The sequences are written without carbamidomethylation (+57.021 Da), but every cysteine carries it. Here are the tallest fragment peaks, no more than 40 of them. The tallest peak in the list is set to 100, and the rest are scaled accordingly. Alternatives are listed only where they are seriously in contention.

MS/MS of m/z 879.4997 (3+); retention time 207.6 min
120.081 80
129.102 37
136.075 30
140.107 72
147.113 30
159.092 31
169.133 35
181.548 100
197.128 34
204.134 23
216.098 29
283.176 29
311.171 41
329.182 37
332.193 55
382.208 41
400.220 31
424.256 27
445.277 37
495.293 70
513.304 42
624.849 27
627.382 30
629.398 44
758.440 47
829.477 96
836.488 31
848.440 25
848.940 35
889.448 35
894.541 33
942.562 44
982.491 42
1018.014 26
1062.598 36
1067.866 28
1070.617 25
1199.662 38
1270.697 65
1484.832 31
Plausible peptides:
1. GGTILAPTVSAK[Propionyl]TIAEQLAEK[Propionyl]INAK	90%
Formula: C117H202N30O38; Monoisotopic mass: 2635.4796 Da; Precursor mass error: -0.9 ppm; Taxon: Homo sapiens; Order not fixed by the main ion series: G1-T3, L5-A6, P7-K12, T13-I14, N23-A24
Ions assigned: y1-H2O (129.10) | y1 (147.11) | b3 (216.10) | b4-H2O (311.17) | b4 (329.18) | y3 (332.19) | b5-H2O (424.26) | y4 (445.28) | b6-H2O (495.29) | b6 (513.30) | y5 (629.40) | y6 (758.44) | y7 (829.48) | y8 (942.56) | y19²⁺ (1062.60) | y9 (1070.62) | y10 (1199.66) | y11 (1270.70) | y13 (1484.83)

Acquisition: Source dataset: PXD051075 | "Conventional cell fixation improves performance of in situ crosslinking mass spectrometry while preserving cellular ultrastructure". Organisms in this study: Escherichia coli and Homo sapiens. The sample: strain: A549; material: cells; treatment: no fixation; dose: 1 mM labeling reagent; time: 30 min labeling; medium: Ham's F-12K with 10% FBS. Proteins were digested with trypsin. The instrument in this experiment was Orbitrap Eclipse; ions were fragmented by HCD.